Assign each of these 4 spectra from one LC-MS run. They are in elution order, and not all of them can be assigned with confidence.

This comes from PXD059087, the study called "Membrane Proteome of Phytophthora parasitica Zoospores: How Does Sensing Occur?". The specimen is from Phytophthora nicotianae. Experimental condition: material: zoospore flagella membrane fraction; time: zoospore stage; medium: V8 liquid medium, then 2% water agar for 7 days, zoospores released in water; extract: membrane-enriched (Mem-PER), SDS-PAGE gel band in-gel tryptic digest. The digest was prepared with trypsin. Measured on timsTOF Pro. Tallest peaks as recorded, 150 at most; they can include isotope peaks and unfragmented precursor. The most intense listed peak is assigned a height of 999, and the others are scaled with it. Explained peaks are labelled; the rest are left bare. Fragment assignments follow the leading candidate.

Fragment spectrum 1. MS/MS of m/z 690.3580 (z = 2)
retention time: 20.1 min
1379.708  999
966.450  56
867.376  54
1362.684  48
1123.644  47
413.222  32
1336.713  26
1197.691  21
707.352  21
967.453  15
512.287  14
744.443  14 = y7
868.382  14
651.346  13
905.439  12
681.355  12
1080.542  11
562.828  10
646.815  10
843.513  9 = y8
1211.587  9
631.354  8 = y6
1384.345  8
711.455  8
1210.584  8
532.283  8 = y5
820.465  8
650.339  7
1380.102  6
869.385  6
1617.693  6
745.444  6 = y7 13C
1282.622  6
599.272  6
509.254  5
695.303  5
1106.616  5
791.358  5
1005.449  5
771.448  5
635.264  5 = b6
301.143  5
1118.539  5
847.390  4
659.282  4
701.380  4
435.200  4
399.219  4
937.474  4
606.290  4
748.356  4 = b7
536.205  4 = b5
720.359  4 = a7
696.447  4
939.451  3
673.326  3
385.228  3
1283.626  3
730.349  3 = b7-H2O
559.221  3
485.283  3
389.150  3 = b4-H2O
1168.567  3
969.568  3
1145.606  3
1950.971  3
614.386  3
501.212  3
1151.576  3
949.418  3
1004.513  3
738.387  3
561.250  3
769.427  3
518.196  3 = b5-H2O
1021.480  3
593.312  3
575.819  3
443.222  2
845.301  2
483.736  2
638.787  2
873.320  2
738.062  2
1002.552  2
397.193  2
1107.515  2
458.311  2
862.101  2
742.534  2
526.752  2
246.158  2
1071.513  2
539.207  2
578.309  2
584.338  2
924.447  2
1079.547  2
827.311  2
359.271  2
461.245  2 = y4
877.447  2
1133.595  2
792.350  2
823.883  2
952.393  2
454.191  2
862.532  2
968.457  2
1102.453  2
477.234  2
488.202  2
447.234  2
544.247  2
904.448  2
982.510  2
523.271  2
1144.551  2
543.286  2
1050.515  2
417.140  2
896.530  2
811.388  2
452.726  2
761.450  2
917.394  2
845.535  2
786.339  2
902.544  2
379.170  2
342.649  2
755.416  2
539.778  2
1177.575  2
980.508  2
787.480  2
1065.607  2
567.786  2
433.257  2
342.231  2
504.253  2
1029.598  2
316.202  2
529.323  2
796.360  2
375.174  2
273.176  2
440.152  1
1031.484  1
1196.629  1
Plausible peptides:
1) FSDGEVIVAQGTR via the M+1 peak (confidence 0.55)

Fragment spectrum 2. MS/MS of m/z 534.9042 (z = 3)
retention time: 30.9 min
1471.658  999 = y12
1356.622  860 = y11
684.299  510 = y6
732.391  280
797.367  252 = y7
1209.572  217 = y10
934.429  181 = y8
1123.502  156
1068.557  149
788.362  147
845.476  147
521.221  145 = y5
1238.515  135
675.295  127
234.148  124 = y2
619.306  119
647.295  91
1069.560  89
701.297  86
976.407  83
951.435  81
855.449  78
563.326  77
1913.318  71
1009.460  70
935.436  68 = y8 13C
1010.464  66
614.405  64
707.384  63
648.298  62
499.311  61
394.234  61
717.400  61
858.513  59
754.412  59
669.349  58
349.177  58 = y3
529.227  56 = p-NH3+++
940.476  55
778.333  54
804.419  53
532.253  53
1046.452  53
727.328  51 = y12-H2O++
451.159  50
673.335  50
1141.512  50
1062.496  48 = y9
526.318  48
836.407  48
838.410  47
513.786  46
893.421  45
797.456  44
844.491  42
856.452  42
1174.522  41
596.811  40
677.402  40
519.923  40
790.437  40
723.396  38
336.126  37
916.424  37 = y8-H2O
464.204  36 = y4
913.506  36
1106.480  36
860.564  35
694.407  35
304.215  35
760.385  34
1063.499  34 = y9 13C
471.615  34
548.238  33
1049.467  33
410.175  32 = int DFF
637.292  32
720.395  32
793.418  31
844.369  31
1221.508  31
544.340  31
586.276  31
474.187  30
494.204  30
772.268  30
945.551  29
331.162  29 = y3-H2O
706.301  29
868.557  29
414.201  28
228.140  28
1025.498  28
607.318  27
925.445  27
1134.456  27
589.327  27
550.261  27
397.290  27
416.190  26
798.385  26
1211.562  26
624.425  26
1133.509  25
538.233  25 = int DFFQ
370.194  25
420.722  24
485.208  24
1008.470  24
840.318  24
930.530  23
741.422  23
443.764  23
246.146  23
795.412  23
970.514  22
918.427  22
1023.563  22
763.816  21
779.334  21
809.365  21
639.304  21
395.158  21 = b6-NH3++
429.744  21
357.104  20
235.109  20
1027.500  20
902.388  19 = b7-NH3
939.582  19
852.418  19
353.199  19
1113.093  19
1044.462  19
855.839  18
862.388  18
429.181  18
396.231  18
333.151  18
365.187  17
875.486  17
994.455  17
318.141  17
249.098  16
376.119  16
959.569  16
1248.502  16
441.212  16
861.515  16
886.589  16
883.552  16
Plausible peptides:
1) MDFFQHLYGDN[Deamidated]SK (confidence 0.99)
Cleavages seen: 11 of 12

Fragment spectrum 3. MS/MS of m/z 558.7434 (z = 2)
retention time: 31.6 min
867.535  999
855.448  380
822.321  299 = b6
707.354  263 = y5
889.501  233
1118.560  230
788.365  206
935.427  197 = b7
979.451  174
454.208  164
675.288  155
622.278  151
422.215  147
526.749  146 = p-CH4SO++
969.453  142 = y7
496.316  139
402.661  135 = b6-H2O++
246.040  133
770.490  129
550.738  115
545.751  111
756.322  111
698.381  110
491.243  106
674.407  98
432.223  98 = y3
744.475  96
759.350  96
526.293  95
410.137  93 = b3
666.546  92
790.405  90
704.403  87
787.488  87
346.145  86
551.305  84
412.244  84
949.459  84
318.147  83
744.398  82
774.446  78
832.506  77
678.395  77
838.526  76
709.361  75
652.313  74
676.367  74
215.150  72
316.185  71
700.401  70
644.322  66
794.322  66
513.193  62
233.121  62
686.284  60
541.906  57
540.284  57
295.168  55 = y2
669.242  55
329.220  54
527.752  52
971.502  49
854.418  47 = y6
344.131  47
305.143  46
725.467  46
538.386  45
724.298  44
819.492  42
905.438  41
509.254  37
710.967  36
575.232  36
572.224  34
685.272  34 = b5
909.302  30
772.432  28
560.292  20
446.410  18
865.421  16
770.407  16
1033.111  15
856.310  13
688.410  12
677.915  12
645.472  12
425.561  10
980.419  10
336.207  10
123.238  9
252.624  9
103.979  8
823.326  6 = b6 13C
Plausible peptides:
1) M[Oxidation]DFFQHLY (confidence 0.55)

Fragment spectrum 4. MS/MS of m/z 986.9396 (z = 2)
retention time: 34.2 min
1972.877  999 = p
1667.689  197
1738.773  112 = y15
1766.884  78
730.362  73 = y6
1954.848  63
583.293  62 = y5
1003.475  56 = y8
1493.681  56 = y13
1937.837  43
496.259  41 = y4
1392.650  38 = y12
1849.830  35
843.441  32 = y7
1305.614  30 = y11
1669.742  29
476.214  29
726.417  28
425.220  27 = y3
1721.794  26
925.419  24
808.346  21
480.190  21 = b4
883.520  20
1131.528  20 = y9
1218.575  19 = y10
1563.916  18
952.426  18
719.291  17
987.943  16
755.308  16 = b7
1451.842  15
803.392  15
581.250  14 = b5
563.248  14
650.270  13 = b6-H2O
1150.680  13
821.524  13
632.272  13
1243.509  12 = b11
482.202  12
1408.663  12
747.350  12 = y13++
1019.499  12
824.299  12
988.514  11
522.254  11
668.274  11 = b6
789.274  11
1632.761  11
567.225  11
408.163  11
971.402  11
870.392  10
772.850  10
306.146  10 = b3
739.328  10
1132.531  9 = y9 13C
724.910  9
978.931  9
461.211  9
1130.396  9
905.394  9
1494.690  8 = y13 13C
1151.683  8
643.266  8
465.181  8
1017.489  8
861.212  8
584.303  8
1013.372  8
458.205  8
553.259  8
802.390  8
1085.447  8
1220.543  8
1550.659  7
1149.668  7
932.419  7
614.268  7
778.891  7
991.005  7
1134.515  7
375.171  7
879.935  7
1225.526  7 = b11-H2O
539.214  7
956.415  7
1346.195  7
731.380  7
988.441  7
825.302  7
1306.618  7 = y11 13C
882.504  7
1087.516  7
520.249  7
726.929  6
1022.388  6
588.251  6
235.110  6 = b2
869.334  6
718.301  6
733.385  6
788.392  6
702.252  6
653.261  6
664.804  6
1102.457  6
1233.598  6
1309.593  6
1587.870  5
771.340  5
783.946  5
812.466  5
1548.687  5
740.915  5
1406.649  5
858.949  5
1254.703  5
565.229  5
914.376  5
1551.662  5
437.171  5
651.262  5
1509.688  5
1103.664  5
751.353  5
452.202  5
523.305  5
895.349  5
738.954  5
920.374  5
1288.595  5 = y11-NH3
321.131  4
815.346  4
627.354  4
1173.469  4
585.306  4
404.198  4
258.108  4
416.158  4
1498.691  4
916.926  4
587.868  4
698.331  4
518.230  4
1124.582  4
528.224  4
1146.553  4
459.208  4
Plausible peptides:
1) AYAC[Propionamide]TSSSQC[Carbamidomethyl]LFSAFMK (confidence 0.75)